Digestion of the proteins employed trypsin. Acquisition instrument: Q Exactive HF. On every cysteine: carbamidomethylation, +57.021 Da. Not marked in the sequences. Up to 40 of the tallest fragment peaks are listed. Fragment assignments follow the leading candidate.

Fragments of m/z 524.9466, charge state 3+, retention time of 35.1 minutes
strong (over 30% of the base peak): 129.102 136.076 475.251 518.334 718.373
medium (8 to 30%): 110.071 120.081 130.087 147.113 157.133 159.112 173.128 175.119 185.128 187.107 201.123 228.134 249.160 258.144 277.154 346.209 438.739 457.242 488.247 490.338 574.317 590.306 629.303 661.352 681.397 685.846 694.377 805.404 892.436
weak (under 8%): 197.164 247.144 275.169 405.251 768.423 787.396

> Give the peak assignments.
y1-H2O+ 129.102
y1-NH3+ 130.087
immonium Y 136.076
y1+ 147.113
internal-SV-CO 159.112
internal-SV 187.107
internal-LY-CO 249.160
y2-NH3+ 258.144
y2+ 275.169
internal-LY 277.154
y3+ 346.209
b3+ 405.251
y4-H2O+ 457.242
y4+ 475.251
a4+ 490.338
b4+ 518.334
y5+ 574.317
y6+ 661.352
b5+ 681.397
y7+ 718.373
b6+ 768.423
y8-H2O+ 787.396
y8+ 805.404
y9+ 892.436

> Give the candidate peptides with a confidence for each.
1. KLYIYSSGSVEAQK (prob. 99%)

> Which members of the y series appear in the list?
y1, y2, y3, y4, y5, y6, y7, y8 and y9.

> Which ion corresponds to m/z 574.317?
Peak at m/z 574.317, assigned y5+: the last 5 residues (VEAQK), charge 1+.

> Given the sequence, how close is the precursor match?
The error is -1.0 ppm relative to the theoretical m/z of 524.9471.

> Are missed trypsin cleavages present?
Missed cleavage count: 1; located after K1.